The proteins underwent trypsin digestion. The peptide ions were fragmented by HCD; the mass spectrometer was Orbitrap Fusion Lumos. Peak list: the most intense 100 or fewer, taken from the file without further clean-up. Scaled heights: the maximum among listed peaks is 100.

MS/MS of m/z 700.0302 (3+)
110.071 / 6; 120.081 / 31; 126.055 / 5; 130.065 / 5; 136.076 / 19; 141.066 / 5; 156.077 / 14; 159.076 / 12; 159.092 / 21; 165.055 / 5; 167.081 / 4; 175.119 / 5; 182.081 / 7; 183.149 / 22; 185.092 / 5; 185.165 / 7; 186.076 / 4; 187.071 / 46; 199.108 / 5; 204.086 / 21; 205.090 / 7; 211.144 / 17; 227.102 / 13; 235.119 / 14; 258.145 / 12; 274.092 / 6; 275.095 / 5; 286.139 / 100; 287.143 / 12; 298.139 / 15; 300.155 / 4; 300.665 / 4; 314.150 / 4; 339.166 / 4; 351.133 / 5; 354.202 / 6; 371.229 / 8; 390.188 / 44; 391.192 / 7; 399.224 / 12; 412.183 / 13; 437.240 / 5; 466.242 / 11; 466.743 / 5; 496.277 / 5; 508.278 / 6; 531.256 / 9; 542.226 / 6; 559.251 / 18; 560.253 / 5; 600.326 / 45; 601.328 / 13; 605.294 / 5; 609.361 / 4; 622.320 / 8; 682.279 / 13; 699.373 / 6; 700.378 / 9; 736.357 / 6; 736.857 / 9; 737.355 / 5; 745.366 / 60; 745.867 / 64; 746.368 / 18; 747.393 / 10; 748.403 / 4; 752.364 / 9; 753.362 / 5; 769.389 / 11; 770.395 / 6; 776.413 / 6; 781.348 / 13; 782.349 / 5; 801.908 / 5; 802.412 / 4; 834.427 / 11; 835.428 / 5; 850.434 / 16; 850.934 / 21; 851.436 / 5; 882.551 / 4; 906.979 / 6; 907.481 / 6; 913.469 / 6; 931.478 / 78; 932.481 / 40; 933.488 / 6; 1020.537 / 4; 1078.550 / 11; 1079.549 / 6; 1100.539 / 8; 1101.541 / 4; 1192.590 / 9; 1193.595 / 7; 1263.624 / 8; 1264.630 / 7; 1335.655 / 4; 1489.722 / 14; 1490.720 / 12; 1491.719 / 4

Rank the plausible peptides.
GEVLPLPEANFPSFPLPHH 99%

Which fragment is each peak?
156.077 y1 | 390.188 y3 | 600.326 y5 | 300.665 y5 2+ | 747.393 y6 | 834.427 y7 | 931.478 y8 | 466.242 y8 2+ | 1078.550 y9 | 1192.590 y10 | 1263.624 y11 | 1489.722 y13 | 745.366 y13 2+ | 801.908 y14 2+ | 850.434 y15 2+ | 906.979 y16 2+ | 187.071 b2 | 286.139 b3 | 399.224 b4 | 496.277 b5 | 609.361 b6 | 1020.537 b10 | 913.469 y8-H2O | 736.357 y13-H2O 2+ | 736.857 y13-NH3 2+ | 159.076 a2 | 258.145 a3 | 371.229 a4 | 167.081 internal-PS-H2O | 183.149 internal-LP-CO | 185.092 internal-PS | 199.108 internal-PE-CO | 211.144 internal-LP | 227.102 internal-PE | 235.119 internal-PH | 298.139 internal-PEA | 412.183 internal-PEAN | 437.240 internal-PLPE | 508.278 internal-PLPEA | 559.251 internal-PEANF | 622.320 internal-PLPEAN | 110.071 imm H | 120.081 imm F | 287.143 b3 M+1 | 391.192 y3 M+1 | 466.743 y8 2+ M+1 | 560.253 internal-PEANF M+1 | 601.328 y5 M+1 | 737.355 y13-NH3 2+ M+1 | 745.867 y13 2+ M+1 | 746.368 y13 2+ M+2 | 748.403 y6 M+1 | 802.412 y14 2+ M+1 | 835.428 y7 M+1 | 850.934 y15 2+ M+1 | 851.436 y15 2+ M+2 | 907.481 y16 2+ M+1 | 932.481 y8 M+1 | 933.488 y8 M+2 | 1079.549 y9 M+1 | 1193.595 y10 M+1 | 1264.630 y11 M+1 | 1490.720 y13 M+1 | 1491.719 y13 M+2